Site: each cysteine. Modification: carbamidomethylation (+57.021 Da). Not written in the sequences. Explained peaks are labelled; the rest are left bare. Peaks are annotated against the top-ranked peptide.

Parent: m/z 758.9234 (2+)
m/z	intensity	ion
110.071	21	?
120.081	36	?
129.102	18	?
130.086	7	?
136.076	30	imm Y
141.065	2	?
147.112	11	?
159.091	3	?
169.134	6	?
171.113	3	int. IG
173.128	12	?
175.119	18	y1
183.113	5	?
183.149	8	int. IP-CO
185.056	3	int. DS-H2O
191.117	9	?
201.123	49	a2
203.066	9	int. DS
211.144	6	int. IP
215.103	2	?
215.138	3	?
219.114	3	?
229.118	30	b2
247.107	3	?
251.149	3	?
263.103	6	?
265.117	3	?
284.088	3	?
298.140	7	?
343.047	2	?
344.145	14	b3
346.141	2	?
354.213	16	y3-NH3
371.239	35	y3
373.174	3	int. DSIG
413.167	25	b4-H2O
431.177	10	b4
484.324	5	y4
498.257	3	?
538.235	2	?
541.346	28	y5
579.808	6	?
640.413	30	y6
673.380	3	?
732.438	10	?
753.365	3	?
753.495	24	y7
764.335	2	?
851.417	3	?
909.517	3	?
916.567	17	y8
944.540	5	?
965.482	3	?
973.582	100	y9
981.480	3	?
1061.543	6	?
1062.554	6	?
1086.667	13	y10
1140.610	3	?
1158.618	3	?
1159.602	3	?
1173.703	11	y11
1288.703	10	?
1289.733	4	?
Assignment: DLDSIGYIVGIPVR
Confidence: 0.99
Runners-up: n/a
PTMs: none
Calculated mass: 1515.8297 Da
Error: +1.7 ppm
Matched intensity: 66%
Bonds covered: 11 of 13
Observed mass: 1515.832 Da
Order taken from the database: D1-L2, P12-V13

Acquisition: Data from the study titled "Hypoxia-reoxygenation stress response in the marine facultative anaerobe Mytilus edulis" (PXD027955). Source organism: Mytilus edulis. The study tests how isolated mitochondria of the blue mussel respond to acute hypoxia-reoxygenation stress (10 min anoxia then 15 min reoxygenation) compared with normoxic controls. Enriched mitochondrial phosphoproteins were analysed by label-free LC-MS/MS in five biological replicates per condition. Sample conditions: material: digestive gland mitochondria; extract: phosphoprotein enrichment; treatment: hypoxia-reoxygenation (10 min anoxia, 15 min reoxygenation). Proteolytic enzyme: trypsin. Tandem mass spectra were obtained on Q Exactive.